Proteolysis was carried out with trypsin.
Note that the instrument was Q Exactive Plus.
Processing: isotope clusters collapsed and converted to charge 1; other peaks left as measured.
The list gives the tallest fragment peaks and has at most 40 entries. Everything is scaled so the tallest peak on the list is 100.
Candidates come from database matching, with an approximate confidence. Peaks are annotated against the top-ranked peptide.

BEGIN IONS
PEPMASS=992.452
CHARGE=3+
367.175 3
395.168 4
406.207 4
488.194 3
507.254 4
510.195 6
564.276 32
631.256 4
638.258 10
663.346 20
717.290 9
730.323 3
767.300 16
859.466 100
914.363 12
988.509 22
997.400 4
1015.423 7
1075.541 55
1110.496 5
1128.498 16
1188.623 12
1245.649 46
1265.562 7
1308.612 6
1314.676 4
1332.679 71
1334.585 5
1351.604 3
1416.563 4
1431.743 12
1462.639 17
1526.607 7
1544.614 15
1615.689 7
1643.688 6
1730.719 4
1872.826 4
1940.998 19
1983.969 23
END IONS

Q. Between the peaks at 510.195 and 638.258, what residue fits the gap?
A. Gap: 128.063 | Match: glutamine (Q) | Residue mass: 128.059

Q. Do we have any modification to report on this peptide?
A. Yes, the peptide has trioxidation on C12.

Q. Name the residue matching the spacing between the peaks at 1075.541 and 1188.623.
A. A gap of 113.082 fits leucine or isoleucine (L/I), residue mass 113.084.

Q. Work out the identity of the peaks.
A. y4 (406.21) | y5 +T (507.25) | y6 +G (564.28) | y7 +V (663.35) | y9 +PV (859.47) | y10 +E (988.51) | y11 +S (1075.54) | y12 +L (1188.62) | y13 +G (1245.65) | y14 +S (1332.68) | y15 +V (1431.74) | b4 (395.17) | b5 +D (510.20) | b6 +Q (638.26) | b7 +E (767.30) | b8 +F (914.36) | b9 +T (1015.42) | b10 +I (1128.50) | b11 +H (1265.56) | b12 +C[+47.9847] (1416.56) | b13 +Q (1544.61) | b14 +V (1643.69) | b15 +S (1730.72) | y14-H2O (1314.68) | b9-H2O (997.40) | b10-H2O (1110.50) | b13-H2O (1526.61) | a4 (367.18) | a14 (1615.69)

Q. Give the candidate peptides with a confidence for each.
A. GEAHDQEFTIHC[+47.9847]QVSGLSEPVVGTGSSR
Probability: 0.90

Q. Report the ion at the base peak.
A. The ion y9 gives the peak at m/z 859.466; it corresponds to the last 9 residues (PVVGTGSSR), charge 1+.

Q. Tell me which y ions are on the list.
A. y4, y5, y6, y7, y9, y10, y11, y12, y13, y14 and y15.

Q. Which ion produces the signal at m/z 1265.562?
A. Peak m/z 1265.562 -> b11: the first 11 residues (GEAHDQEFTIH), charge 1+.

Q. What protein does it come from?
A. Ribonuclease 3 (rnc, A0A6S5JP44), residues 181 to 208.